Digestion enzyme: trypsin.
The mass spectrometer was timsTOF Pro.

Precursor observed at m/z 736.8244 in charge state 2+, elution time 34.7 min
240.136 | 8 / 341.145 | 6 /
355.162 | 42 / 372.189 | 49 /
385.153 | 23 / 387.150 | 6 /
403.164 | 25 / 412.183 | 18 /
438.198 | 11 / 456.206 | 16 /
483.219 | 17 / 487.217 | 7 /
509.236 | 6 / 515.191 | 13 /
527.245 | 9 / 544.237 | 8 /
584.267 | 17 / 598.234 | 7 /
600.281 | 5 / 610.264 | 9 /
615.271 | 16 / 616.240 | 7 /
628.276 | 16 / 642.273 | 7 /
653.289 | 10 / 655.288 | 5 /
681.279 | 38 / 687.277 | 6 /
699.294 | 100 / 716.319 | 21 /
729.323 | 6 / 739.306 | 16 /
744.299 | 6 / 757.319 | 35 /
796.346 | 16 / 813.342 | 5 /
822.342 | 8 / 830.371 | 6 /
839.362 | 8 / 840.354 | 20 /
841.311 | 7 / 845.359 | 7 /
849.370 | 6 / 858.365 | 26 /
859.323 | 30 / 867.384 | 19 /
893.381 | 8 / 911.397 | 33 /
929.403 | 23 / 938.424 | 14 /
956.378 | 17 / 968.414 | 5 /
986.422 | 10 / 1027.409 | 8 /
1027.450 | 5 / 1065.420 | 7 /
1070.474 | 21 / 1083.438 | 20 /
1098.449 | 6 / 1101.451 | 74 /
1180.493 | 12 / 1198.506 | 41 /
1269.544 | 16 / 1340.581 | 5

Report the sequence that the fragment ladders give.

The precursor m/z of 736.8244 at charge 2+ translates to a neutral mass of 1471.634 Da.

Start at 19.018 (water plus a proton) and follow the y series from the C-terminus:
y? 372.189: +353.171 = a stretch of undetermined residues
y? 487.217: +115.028 = D
y? 544.237: +57.020 = G
y? 615.271: +71.034 = A
y? 716.319: +101.048 = T
y? 845.359: +129.040 = E
y? 1070.474: +225.115 = a gap that could be P + Q
From the final y ion to the full peptide (MH+): 402.17 = a stretch of undetermined residues

Series: b; read from: N-terminus; start: a proton (1.007):
b? 403.164: +402.157 = a stretch of undetermined residues
b? 628.276: +225.112 = a gap that could be P + Q
b? 757.319: +129.043 = E
b? 858.365: +101.046 = T
b? 929.403: +71.038 = A
b? 986.422: +57.019 = G
b? 1101.451: +115.029 = D
b? 1198.506: +97.055 = P
b? 1269.544: +71.038 = A
b? 1340.581: +71.037 = A
Remainder from the last b ion to MH+ minus water: 114.05 = N

These singly charged ions give only part of the sequence: [gap 402.157][gap 225.112]ETAGDPAAN.

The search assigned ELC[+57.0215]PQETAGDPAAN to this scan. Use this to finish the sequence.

ELC[+57.0215] weighs 402.157, for the gap of 402.157.
PQ weighs 225.111, for the gap of 225.112.
Peptide mass: 1471.625 Da (calculated).

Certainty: confident, 99%
Fragment annotation: {"699.294": "y8-NH3", "1101.451": "b10", "372.189": "y4", "355.162": "y4-NH3", "1198.506": "b11", "757.319": "b6", "911.397": "b8-H2O", "858.365": "b7", "403.164": "b3", "385.153": "b3-H2O", "929.403": "b8", "1070.474": "y11", "716.319": "y8", "1083.438": "b10-H2O", "840.354": "b7-H2O", "584.267": "PQETAG internal", "628.276": "b5", "739.306": "b6-H2O", "1269.544": "b12", "456.206": "PQET internal", "615.271": "y7", "515.191": "C[+57.0215]PQE internal", "1180.493": "b11-H2O", "986.422": "b9", "527.245": "PQETA internal", "610.264": "b5-H2O", "544.237": "y6", "240.136": "PAA internal", "845.359": "y9", "487.217": "y5", "830.371": "a7", "341.145": "AGDP internal", "729.323": "a6", "600.281": "a5", "968.414": "b9-H2O", "1340.581": "b13"}